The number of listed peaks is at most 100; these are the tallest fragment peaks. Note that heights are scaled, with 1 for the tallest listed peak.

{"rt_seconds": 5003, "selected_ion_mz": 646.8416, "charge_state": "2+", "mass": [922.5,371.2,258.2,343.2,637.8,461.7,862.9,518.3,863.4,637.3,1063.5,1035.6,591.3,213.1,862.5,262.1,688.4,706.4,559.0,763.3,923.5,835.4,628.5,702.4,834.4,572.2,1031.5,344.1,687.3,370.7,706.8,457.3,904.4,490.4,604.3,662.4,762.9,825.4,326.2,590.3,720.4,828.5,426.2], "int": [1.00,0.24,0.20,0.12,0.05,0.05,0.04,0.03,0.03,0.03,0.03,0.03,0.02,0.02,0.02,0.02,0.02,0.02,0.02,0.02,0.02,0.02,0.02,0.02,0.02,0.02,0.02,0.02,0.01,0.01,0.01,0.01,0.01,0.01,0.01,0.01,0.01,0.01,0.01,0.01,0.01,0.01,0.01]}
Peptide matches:
* SGLIPYATIDSR (prob. 99%)
Modifications: none; Monoisotopic mass: 1291.6772 Da; Precursor error: -6.6 ppm; Share of listed intensity explained: 76%; Bond coverage: 4 of 11; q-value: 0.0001; From protein: PSI-F (AB1Y20_009703, A0AB34K2W1); Residues: 206-217; Neutral mass: 1291.669 Da
Annotation:
- y2, 262.1
- y5, 591.3
- y8, 922.5
- y8++, 461.7
- y9, 1035.6
- y9++, 518.3
- b3, 258.2
- b4, 371.2
- a4, 343.2
- parent-H2O++, 637.8
- y8 isotope, 923.5

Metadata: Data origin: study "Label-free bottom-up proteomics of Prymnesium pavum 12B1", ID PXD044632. Sampled organism(s): Prymnesium parvum. The sample: strain: 12B1; material: lyophilized cell pellet; extract: tryptic peptides (urea/SDS lysate). enzyme=trypsin. Data were collected with CID fragmentation on Orbitrap Fusion. Fragment tolerance: 0.5 m/z.